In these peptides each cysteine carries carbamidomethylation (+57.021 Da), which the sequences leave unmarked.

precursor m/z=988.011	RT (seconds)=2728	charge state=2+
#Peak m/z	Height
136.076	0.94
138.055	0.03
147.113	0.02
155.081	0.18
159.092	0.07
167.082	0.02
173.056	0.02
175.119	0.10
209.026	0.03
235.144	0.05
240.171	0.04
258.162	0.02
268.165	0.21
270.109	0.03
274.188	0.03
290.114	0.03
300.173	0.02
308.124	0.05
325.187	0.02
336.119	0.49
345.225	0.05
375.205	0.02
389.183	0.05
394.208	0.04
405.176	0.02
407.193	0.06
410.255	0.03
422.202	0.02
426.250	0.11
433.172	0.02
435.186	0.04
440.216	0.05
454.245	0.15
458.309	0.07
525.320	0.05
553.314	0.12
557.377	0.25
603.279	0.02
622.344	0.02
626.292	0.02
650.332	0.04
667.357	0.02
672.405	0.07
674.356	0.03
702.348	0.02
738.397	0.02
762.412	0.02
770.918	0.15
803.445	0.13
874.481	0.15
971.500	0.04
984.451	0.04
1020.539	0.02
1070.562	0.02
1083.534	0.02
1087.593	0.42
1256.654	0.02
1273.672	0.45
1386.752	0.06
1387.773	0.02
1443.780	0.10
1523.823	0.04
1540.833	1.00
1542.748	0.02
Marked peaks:
| m/z | ion |
|---|---|
| 175.119 | y1 +R |
| 274.188 | y2 +V |
| 345.225 | y3 +A |
| 458.309 | y4 +L |
| 557.377 | y5 +V |
| 672.405 | y6 +D |
| 803.445 | y7 +M |
| 874.481 | y8 +A |
| 1087.593 | y10 +VN |
| 1273.672 | y11 +W |
| 1386.752 | y12 +L |
| 1443.780 | y13 +G |
| 1540.833 | y14 +P |
| 770.918 | y14++ |
| 173.056 | b2 +GD |
| 336.119 | b3 +Y |
| 435.186 | b4 +V |
| 702.348 | b7 +PGL |
| 971.500 | y9-NH3 |
| 1070.562 | y10-NH3 |
| 1256.654 | y11-NH3 |
| 762.412 | y14-NH3++ |
| 1083.534 | b10-H2O |
| 308.124 | a3 |
| 407.193 | a4 |
| 674.356 | a7 |
| 155.081 | int(PG) |
| 268.165 | int(PGL) |
| 300.173 | int(LW) |
| 454.245 | int(PGLW) |
| 553.314 | int(PGLWV) |
| 667.357 | int(PGLWVN) |
| 136.076 | imm. Y |
| 159.092 | imm. W |
Peptide call: GDYVPGLWVNAMDVLAVR
Probability correct: 99%
Mods: none
Molecular formula: C90H139N23O25S
Calculated mass: 1974.0033 Da
Bond coverage: 15 of 17
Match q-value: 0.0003
From protein: Pyruvate dehydrogenase E1 component subunit alpha (M513_04600, A0A085NV20)
Measured neutral mass: 1974.007 Da
Order not fixed by the main ion series: G1-D2, V9-N10

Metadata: The material is from Trichuris suis. Digested with trypsin. Data were collected on Q Exactive.